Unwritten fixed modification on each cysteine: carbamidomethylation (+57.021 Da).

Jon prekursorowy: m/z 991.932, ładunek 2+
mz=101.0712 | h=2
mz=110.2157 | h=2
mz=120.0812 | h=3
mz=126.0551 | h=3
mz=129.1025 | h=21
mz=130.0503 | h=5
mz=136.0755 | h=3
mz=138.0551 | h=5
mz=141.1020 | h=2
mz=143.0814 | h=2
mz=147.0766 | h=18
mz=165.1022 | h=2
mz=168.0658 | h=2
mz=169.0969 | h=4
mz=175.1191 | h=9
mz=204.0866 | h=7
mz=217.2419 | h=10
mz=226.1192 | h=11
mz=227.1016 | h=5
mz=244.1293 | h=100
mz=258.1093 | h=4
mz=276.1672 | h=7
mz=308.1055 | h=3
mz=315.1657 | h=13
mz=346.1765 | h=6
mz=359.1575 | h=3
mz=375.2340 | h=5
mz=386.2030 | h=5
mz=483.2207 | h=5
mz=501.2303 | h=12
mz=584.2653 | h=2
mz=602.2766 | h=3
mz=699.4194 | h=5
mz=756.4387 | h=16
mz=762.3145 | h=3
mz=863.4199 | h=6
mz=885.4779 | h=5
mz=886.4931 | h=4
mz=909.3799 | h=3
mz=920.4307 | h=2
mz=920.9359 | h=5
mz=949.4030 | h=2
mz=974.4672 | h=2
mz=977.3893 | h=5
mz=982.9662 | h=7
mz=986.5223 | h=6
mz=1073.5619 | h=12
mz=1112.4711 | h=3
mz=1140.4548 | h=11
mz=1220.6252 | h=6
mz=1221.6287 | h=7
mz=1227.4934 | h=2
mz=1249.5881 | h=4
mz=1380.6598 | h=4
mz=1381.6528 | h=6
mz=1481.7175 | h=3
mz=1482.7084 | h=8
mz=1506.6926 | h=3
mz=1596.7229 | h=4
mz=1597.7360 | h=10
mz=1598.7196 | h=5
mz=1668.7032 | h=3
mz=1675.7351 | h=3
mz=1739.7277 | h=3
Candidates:
1. FCQEFQHYPAM[+15.9949]GGVAPQ (moderate, 75%)
Peak assignments: 147.0766 = y1 +Q; 244.1293 = y2 +P; 315.1657 = y3 +A; 1675.7351 = y15; 308.1055 = b2 +FC; 977.3893 = b7; 1140.4548 = b8 +Y; 1668.7032 = b14; 1739.7277 = b15 +A; 130.0503 = y1-NH3; 226.1192 = y2-H2O; 227.1016 = y2-NH3; 909.3799 = y16-H2O²⁺; 949.4030 = a7; 101.0712 = imm(Q); 120.0812 = imm(F); 136.0755 = imm(Y)

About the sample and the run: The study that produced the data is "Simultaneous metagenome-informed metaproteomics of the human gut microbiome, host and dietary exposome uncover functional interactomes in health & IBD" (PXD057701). Species in the dataset: Homo sapiens and Mus musculus. Cleaved with trypsin. Tandem mass spectra were obtained by HCD.